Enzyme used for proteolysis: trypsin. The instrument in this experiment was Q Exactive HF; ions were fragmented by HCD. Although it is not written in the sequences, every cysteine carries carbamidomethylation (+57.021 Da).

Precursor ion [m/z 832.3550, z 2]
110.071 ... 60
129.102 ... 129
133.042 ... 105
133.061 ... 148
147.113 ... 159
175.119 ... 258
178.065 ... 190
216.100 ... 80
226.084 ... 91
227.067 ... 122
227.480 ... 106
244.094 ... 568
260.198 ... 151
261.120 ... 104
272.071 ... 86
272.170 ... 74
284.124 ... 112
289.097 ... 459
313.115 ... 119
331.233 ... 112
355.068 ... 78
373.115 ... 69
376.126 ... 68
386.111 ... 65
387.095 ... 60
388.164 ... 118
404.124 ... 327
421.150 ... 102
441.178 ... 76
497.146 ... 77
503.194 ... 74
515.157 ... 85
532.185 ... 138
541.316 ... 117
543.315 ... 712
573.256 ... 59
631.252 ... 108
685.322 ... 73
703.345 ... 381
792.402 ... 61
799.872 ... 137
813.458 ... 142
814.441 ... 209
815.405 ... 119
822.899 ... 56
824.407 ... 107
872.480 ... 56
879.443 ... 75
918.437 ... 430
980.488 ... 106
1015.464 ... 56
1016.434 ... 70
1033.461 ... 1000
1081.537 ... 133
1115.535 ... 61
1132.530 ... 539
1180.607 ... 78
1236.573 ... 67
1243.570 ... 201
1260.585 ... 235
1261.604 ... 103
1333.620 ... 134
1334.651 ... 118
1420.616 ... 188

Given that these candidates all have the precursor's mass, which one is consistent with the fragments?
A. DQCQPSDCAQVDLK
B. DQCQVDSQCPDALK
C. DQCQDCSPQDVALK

B
Matched ions (b and y): 8 for A, 14 for B and 9 for C.

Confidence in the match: 0.99
Fragment annotation: y9 1033.461, y5 543.315, b2 244.094, y10 1132.530, int(QC) 289.097, y8 918.437, y6 703.345, b3 404.124, y11 1260.585, y11-NH3 1243.570, y12 1420.616, y1 147.113, y2 260.198, b4 532.185, y1-H2O 129.102, b2-NH3 227.067, int(CQV) 388.164, int(PDA) 284.124, y3 331.233, b5 631.252, immonium C(cam) 133.042, b2-H2O 226.084, b4-NH3 515.157, a2 216.100, int(CQVD) 503.194, y9-NH3 1016.434, a3 376.126, b3-H2O 386.111, b3-NH3 387.095, y9-H2O 1015.464